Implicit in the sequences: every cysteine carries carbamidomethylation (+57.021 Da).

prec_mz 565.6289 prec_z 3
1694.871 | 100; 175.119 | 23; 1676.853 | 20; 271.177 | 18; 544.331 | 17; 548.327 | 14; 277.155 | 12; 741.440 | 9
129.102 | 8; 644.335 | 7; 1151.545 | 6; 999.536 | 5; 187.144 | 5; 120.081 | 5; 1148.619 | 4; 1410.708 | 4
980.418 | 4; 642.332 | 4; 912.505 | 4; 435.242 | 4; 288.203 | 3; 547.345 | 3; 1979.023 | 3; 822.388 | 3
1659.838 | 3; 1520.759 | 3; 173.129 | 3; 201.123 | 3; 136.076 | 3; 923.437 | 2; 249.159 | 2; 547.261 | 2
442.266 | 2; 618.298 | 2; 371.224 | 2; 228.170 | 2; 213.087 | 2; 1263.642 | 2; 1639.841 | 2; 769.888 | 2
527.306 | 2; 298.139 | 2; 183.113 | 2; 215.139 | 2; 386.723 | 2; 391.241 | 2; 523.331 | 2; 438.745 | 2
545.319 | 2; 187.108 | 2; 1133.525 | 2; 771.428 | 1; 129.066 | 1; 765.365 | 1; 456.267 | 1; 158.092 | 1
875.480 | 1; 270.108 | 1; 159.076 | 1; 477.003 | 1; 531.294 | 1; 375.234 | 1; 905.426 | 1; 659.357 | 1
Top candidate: QRFDAFGTLDAAARR, 0.99
Mods: none | Monoisotopic mass: 1693.8649 Da | Precursor error: +0.0 ppm | Share of listed intensity explained: 54% | Backbone bonds with an ion: 10 of 14 | Protein match: Putative Surface associated S-layer protein (NCAV_0187, A0A2K5AP30) | Order taken from the database: Q1-R2, A11-R14
Matched peaks:
1694.871 | 100 "precursor"; 175.119 | 23 "y1"; 1676.853 | 20 "none"; 271.177 | 18 "none"; 544.331 | 17 "y5"; 548.327 | 14 "none"; 277.155 | 12 "none"; 741.440 | 9 "none"
129.102 | 8 "none"; 644.335 | 7 "none"; 1151.545 | 6 "b10"; 999.536 | 5 "none"; 187.144 | 5 "none"; 120.081 | 5 "Imm-F"; 1148.619 | 4 "y11"; 1410.708 | 4 "y13"
980.418 | 4 "none"; 642.332 | 4 "y6-17"; 912.505 | 4 "y9-18"; 435.242 | 4 "none"; 288.203 | 3 "none"; 547.345 | 3 "none"; 1979.023 | 3 "none"; 822.388 | 3 "b7"
1659.838 | 3 "none"; 1520.759 | 3 "b14"; 173.129 | 3 "none"; 201.123 | 3 "none"; 136.076 | 3 "none"; 923.437 | 2 "b8"; 249.159 | 2 "none"; 547.261 | 2 "b4"
442.266 | 2 "none"; 618.298 | 2 "b5"; 371.224 | 2 "none"; 228.170 | 2 "none"; 213.087 | 2 "none"; 1263.642 | 2 "y12"; 1639.841 | 2 "none"; 769.888 | 2 "none"
527.306 | 2 "y5-17"; 298.139 | 2 "none"; 183.113 | 2 "none"; 215.139 | 2 "none"; 386.723 | 2 "y7^2"; 391.241 | 2 "none"; 523.331 | 2 "none"; 438.745 | 2 "none"
545.319 | 2 "none"; 187.108 | 2 "none"; 1133.525 | 2 "b10-18"; 771.428 | 1 "none"; 129.066 | 1 "none"; 765.365 | 1 "b6"; 456.267 | 1 "y4-17"; 158.092 | 1 "y1-17"
875.480 | 1 "none"; 270.108 | 1 "none"; 159.076 | 1 "none"; 477.003 | 1 "none"; 531.294 | 1 "none"; 375.234 | 1 "none"; 905.426 | 1 "b8-18"; 659.357 | 1 "y6"

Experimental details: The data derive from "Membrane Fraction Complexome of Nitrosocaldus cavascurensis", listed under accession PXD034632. Sample: Candidatus Nitrosocaldus cavascurensis. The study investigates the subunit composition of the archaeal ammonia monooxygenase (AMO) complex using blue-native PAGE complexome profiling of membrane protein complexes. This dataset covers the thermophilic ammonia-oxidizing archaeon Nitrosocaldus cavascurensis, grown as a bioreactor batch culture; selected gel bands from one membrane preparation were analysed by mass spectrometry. Sample details: material: cell membrane fraction; medium: freshwater medium with 1 mM ammonium chloride and 1 mM pyruvate; setting: bioreactor batch culture at 68 °C, pH 7.0; extract: n-dodecyl-beta-D-maltoside solubilized membrane proteins, blue-native PAGE gel bands. Peptides were produced with trypsin as the protease. What were the spectra measured on? Q Exactive HF. These are deconvoluted peaks, so an ion of higher charge, the precursor included, can appear at its 1+ m/z.